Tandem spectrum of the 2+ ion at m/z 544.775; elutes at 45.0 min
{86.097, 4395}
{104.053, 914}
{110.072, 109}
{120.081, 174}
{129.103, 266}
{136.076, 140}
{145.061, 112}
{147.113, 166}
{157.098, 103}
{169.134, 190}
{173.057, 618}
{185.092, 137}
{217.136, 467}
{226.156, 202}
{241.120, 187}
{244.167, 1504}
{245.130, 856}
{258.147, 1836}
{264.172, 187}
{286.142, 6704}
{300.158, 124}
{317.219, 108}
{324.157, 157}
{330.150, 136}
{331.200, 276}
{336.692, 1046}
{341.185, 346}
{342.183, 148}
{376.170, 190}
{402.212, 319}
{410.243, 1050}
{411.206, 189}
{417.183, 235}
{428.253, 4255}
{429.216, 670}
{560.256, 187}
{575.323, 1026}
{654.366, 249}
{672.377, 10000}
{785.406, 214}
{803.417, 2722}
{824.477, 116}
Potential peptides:
1) DGLMPFPSPK, 99%
Monoisotopic mass: 1087.5372 Da; Intensity explained: 95%; Backbone bonds with an ion: 8 of 9; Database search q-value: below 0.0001; Neutral mass: 1087.535 Da
Peak assignments: 147.113 [y1]; 244.167 [y2]; 331.200 [y3]; 428.253 [y4]; 575.323 [y5]; 672.377 [y6]; 336.692 [y6++]; 803.417 [y7]; 402.212 [y7++]; 173.057 [b2]; 286.142 [b3]; 417.183 [b4]; 129.103 [y1-H2O]; 226.156 [y2-H2O]; 410.243 [y4-H2O]; 654.366 [y6-H2O]; 785.406 [y7-H2O]; 145.061 [a2]; 258.147 [a3]; 157.098 [int PS-CO]; 185.092 [int PS]; 217.136 [int PF-CO]; 245.130 [int PF]; 342.183 [int PFP]; 376.170 [int MPF]; 429.216 [int PFPS]; 86.097 [Imm-L/I]; 104.053 [Imm-M]; 120.081 [Imm-F]

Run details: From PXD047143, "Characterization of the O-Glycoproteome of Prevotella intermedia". Sample: Prevotella intermedia ATCC 25611 = DSM 20706. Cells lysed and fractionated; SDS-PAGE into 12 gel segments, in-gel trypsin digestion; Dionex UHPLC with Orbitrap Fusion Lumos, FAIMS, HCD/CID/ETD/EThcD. Experimental condition: strain: ATCC 25611. Proteolysis: trypsin. The instrument in this experiment was Orbitrap Fusion Lumos.